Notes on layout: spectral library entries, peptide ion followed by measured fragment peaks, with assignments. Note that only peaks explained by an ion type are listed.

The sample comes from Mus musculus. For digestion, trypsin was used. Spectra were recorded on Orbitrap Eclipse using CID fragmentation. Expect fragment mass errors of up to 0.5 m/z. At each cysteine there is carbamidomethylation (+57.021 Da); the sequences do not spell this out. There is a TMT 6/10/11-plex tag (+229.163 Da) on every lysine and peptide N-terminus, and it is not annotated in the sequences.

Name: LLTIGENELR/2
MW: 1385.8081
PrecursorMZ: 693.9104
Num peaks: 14
288.3 444 y2+
343.3 440 b1+
456.4 302 b2+
531.4 460 y4+
557.4 475 b3+
643.4 325 y5-NH3+
670.5 644 b4+
684.9 902 precursor-H2O++
830.4 287 y7+
856.6 533 b6+
931.4 477 y8+
1044.5 904 y9+
1099.6 999 b8+
1212.8 318 b9+
Confidence: 99%